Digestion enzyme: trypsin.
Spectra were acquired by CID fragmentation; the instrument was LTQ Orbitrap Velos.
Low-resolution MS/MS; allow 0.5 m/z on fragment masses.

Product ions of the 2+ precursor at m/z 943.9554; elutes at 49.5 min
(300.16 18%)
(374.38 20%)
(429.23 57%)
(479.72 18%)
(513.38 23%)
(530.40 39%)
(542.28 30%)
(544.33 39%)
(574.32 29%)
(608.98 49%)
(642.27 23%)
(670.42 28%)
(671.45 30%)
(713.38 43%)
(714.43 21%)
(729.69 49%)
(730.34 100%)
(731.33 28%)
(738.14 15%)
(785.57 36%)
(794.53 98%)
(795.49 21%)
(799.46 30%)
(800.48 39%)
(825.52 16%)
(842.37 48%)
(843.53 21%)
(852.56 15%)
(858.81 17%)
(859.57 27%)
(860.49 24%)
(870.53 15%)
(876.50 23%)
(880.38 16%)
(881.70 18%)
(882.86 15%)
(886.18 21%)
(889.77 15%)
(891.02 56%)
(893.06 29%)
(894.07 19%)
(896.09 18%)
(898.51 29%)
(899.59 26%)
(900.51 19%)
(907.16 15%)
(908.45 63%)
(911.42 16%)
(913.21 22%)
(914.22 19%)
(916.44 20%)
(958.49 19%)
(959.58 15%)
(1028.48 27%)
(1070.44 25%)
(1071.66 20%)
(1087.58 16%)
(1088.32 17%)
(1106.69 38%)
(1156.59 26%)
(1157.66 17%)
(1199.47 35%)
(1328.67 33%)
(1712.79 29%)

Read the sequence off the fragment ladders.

A neutral mass of 1885.896 Da follows from the precursor at m/z 943.9554 with charge 2+.

Start at 19.018 (water plus a proton) and follow the y series from the C-terminus:
y ion 374.38: +355.36 = a gap of unknown composition
y ion 530.40: +156.02 = R
y ion 730.34: +199.94 = a gap that could be A + E, or L/I + S, or T + V
y ion 859.57: +129.23 = E
y ion 958.49: +98.92 = V
y ion 1087.58: +129.09 = E
Remaining mass between the last y ion and MH+: 799.32 = a gap of unknown composition

b series, N-terminal end first, starting from the mass of a proton (1.007):
b2 300.16: +299.15 = a gap that could be L/I + W
b3 429.23: +129.07 = E
b4 542.28: +113.05 = L/I
b5 671.45: +129.17 = E
b6 800.48: +129.03 = E
b8 1028.48: +228.00 = a gap that could be D + L/I, or E + V, or M + P, or N + N
b ion 1712.79: +684.31 = a gap of unknown composition
Remainder from the last b ion to MH+ minus water: 156.10 = R

Across the two ladders, b 1712.79 to the complement of y 374.38: 199.26 = a gap that could be A + K/Q

So far the sequence reads <gap 299.15>ELEEEVE<gap 199.94>R<gap 199.26>R, with masses in place of the unread parts. Each L may be isoleucine.

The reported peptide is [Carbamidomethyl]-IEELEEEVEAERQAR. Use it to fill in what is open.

The gap of 299.15 is [Carbamidomethyl]-IE, calculated 299.148.
The gap of 199.94 is AE, calculated 200.080.
The gap of 199.26 is QA, calculated 199.096.
Its calculated mass is 1885.902 Da, and the precursor gives 1885.896.

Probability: 0.85
What each peak is: 300.16 b2; 374.38 y3; 429.23 b3; 479.72 y8 2+; 513.38 y4-NH3; 530.40 y4; 542.28 b4; 544.33 y9 2+; 608.98 y10 2+; 642.27 y5-NH3; 671.45 b5; 713.38 y6-NH3; 714.43 y6-NH3 13C; 729.69 y12 2+; 730.34 y6; 731.33 y6 13C; 785.57 y13-H2O 2+; 794.53 y13 2+; 800.48 b6; 859.57 y7; 911.42 b7-H2O; 958.49 y8; 959.58 y8 13C; 1028.48 b8; 1087.58 y9; 1712.79 b14